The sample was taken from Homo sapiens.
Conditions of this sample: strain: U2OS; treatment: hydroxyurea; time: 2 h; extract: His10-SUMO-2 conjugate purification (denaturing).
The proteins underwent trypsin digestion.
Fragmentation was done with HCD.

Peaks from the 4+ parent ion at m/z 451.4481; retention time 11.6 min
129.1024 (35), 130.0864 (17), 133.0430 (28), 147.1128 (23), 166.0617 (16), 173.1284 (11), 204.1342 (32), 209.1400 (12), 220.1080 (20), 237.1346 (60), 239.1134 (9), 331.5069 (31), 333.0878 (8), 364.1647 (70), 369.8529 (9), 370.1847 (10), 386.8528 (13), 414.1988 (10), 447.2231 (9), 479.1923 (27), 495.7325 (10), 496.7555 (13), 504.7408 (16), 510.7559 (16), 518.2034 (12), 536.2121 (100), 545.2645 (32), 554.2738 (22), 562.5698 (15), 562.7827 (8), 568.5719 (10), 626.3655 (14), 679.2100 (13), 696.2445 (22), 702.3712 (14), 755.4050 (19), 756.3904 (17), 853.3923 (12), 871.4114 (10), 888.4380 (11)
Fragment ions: 147.1128 y1 +K | 204.1342 y2 +G | 364.1647 y3 +C[Carbamidomethyl] | 479.1923 y4 +D | 536.2121 y5 +G | 696.2445 y6 +C[Carbamidomethyl] | 568.5719 y14+++ | 237.1346 b2 +VH | 510.7559 b8++ | 554.2738 b9++ +S | 369.8529 b9+++ | 129.1024 y1-H2O | 130.0864 y1-NH3 | 518.2034 y5-H2O | 545.2645 b9-H2O++ | 209.1400 a2 | 239.1134 int HT | 333.0878 int C[Carbamidomethyl]GD | 133.0430 immonium C(cam) | 370.1847 b9+++ iso1
Suggested sequence: VHTEHRPYSC[Carbamidomethyl]GDC[Carbamidomethyl]GK, confident
Mods: carbamidomethylation on C10 and carbamidomethylation on C13
Formula: C73H111N25O25S2
Calculated mass: 1801.7624 Da
Intensity explained: 66%
Bond coverage: 9 of 14
Source protein: Zinc finger protein 707 (ZNF707, Q96C28)
Position in protein: 253-267
Protein's organism: Homo sapiens
Observed mass: 1801.763 Da
Stretches of unproven order: T3-Y8